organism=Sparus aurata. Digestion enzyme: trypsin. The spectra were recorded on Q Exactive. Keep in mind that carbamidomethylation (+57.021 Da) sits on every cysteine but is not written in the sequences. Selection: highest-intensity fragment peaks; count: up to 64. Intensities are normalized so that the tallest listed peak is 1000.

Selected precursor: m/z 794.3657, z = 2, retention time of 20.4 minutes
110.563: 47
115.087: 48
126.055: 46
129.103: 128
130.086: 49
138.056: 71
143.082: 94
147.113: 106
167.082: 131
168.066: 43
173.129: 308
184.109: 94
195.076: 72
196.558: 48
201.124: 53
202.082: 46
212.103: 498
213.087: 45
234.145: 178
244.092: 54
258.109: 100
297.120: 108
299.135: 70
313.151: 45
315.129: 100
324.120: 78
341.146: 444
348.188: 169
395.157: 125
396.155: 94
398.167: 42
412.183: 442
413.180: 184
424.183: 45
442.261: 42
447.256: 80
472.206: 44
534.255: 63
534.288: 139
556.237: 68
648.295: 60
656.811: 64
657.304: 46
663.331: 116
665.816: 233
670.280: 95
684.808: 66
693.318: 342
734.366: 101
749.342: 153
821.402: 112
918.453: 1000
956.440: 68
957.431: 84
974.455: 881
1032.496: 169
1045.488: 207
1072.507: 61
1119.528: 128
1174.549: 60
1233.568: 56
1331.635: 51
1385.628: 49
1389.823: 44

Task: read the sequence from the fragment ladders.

The 2+ precursor ion, m/z 794.3657, has neutral mass 1586.717 Da.

The y-ion series, read from the C-terminus, with a start of 19.018 (water plus a proton):
y1 147.113: +128.095 = K
y2 234.145: +87.032 = S
y3 348.188: +114.043 = N
y4 447.256: +99.068 = V
y5 534.288: +87.032 = S
y6 663.331: +129.043 = E
y7 734.366: +71.035 = A
y8 821.402: +87.036 = S
y9 918.453: +97.051 = P
y10 1032.496: +114.043 = N
y11 1119.528: +87.032 = S
y12 1233.568: +114.040 = N
MH+ minus the last y ion: 354.16 = a stretch that the mass alone does not identify

b series | from N-terminus | start H+ (1.007):
b2 143.082: +142.075 = a gap consistent with A + A
b3 258.109: +115.027 = D
b ion 556.237: +298.128 = a stretch that the mass alone does not identify
b ion 670.280: +114.043 = N

Across the two ladders, b 258.109 to the complement of y 1233.568: 97.05 = P

These steps get as far as [142.075 Da]DPNSNPSAESVNSK, leaving the gaps open.

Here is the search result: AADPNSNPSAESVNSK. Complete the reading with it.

AA accounts for the 142.075 gap (calc. 142.074).
Whole peptide: calculated 1586.717 Da, measured 1586.717.

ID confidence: very strong
Assignments: {"918.45": "y9", "665.82": "y13++", "413.18": "internal PNSN", "234.15": "y2", "1032.50": "y10", "348.19": "y3", "534.29": "y5", "1119.53": "y11", "129.10": "y1-H2O", "663.33": "y6", "821.40": "y8", "147.11": "y1", "734.37": "y7", "258.11": "b3", "670.28": "b7", "143.08": "b2", "447.26": "y4", "299.14": "internal PNS", "556.24": "b6", "656.81": "y13-H2O++", "1233.57": "y12", "130.09": "y1-NH3", "115.09": "a2", "657.30": "y13-NH3++", "472.21": "internal PSAES", "398.17": "internal ADPN"}